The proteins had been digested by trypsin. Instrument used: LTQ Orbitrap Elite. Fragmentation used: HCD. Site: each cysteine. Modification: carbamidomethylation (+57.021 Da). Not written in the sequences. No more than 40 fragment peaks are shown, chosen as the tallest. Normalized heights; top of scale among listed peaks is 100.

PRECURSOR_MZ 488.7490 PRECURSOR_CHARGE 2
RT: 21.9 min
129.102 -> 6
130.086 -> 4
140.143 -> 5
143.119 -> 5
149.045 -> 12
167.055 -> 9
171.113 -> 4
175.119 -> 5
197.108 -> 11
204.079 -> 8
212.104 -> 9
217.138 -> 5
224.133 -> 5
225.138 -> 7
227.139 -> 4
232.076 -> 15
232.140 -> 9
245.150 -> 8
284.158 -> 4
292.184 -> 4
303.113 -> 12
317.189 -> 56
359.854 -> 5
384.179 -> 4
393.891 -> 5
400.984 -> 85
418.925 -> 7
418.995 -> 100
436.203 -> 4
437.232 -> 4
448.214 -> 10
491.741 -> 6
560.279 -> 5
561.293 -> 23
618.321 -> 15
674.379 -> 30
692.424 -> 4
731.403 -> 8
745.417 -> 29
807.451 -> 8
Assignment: ACALITDGR (confidence 0.99)
Molecular formula: C39H69N13O14S
Theoretical neutral mass: 975.4808 Da
Intensity explained: 25%
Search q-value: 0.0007
Precursor neutral mass: 975.483 Da
Stretches of unproven order: A1-C2, T6-D7
Fragment annotation:
y1: 175.119
a2: 204.079
b2: 232.076
y2: 232.140
b3: 303.113
y4: 448.214
y5: 561.293
y6: 674.379
y7: 745.417